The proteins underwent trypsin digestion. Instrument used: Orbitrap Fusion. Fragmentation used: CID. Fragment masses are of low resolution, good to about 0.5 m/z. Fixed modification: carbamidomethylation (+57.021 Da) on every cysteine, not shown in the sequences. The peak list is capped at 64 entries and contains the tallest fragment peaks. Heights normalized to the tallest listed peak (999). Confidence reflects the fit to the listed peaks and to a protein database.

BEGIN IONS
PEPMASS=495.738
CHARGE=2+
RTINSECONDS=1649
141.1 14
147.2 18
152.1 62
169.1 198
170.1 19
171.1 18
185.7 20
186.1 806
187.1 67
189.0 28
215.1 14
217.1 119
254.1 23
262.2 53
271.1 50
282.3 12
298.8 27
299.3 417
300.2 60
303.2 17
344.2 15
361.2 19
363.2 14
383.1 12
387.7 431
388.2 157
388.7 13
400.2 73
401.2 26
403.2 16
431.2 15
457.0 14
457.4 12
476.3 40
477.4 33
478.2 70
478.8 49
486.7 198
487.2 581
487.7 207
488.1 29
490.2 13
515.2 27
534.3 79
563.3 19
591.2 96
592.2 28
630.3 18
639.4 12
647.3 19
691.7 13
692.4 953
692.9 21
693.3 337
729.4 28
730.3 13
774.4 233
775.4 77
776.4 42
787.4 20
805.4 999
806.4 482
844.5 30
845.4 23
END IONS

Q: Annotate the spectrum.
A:
  262.2 y2
  476.3 y4
  591.2 y5
  692.4 y6
  805.4 y7
  186.1 b2
  299.3 b3
  400.2 b4
  515.2 b5
  729.4 b7
  844.5 b8
  787.4 y7-H2O
  169.1 b2-NH3
  487.2 prec-H2O²⁺
  401.2 b4+i
  592.2 y5+i
  730.3 b7+i
  806.4 y7+i

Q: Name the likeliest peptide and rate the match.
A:
#1 GQITDDVDK [high]

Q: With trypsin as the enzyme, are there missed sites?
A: Zero.

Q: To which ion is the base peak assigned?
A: The peak at m/z 805.4 belongs to y7, i.e. the last 7 residues (ITDDVDK), charge 1+.

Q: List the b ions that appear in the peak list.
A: b2, b3, b4, b5, b7 and b8.

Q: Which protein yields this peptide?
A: ATP synthase subunit alpha (AB1Y20_004605, A0AB34IZR1), residues 557 to 565.